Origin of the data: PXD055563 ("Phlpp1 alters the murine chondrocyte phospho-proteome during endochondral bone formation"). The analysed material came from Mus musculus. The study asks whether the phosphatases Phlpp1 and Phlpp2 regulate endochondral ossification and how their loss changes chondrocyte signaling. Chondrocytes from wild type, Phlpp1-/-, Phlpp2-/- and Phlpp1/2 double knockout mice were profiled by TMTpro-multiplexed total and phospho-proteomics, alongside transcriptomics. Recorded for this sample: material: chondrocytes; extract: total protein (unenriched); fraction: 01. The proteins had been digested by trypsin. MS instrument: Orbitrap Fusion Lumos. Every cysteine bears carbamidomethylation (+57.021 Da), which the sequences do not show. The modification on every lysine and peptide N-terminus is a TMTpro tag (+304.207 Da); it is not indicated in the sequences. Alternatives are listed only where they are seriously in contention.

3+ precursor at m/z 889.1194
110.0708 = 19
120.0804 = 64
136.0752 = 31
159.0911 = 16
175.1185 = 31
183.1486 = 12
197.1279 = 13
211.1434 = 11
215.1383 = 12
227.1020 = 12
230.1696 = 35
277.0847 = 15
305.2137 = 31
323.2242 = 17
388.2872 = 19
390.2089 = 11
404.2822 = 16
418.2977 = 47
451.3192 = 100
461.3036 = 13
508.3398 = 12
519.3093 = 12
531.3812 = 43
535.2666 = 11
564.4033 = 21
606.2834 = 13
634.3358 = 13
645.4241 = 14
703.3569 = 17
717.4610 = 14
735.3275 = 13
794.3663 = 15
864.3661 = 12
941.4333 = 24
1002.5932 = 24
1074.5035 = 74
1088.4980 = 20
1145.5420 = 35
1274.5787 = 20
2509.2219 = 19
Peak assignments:
ion	m/z
y1 +R	175.1185
y3 +SQ	390.2089
y5 +SE	606.2834
y6 +E	735.3275
y7 +E	864.3661
y9 +PL	1074.5035
y10 +A	1145.5420
y11 +E	1274.5787
b1 +L	418.2977
b2 +L	531.3812
b3 +W	717.4610
b6 +GDI	1002.5932
imm W	159.0911
cleaved tag	305.2137
Likeliest peptide: LLWGDIM(+15.99)ELEAPLEESESQR
Match confidence: 99%
Competing matches: -
PTMs: oxidation on M7; Chemical formula: C110[13C]7H186N26[15N]2O40S; Precursor error: +3.2 ppm; Explained intensity: 41%; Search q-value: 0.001; Protein match: ATP-dependent RNA helicase DDX50 (Ddx50, Q99MJ9); Stretches of unproven order: G4-I6, M7-L9, P12-L13, S16-E17, S18-Q19